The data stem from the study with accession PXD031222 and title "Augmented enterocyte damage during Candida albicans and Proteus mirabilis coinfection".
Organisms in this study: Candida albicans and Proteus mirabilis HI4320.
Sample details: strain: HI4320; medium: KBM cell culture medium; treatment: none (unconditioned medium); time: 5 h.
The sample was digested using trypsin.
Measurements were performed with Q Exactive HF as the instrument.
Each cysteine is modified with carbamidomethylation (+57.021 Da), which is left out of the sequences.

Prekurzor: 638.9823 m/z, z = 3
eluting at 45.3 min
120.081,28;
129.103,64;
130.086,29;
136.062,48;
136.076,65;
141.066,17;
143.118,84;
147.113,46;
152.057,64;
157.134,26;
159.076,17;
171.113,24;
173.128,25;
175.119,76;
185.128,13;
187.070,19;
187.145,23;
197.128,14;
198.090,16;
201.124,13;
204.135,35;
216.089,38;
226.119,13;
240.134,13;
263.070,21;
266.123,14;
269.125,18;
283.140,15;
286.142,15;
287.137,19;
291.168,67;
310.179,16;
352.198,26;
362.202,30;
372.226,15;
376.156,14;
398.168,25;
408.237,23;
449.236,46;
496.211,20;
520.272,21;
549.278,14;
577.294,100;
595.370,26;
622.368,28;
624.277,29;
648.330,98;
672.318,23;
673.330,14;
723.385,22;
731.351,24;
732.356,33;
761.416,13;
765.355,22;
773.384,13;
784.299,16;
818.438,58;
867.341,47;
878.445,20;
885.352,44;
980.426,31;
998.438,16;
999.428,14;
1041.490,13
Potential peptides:
1. ADTAHQCTIVGIAGASASGK - very high, 99%
Mods: only the fixed ones | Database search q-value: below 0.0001 | Source protein: Uridine kinase (udk, B4ESY8) | Location: 2-21 | Organism: Proteus mirabilis
Labelled peaks: 577.29: y7, 648.33: y8, 143.12: internal GI-CO, 291.17: y3, 129.10: y1-H2O, 818.44: y10, 867.34: b8-H2O, 147.11: y1, 449.24: y5, 885.35: b8, 204.14: y2, 980.43: b9-H2O, 362.20: y4, 130.09: y1-NH3, 624.28: b6, 157.13: internal IA-CO, 171.11: internal GI, 520.27: y6, 496.21: b5, 287.14: internal AGAS, 187.07: b2, 159.08: a2, 784.30: b7, 998.44: b9, 266.12: internal HQ, 761.42: y9, 185.13: internal IA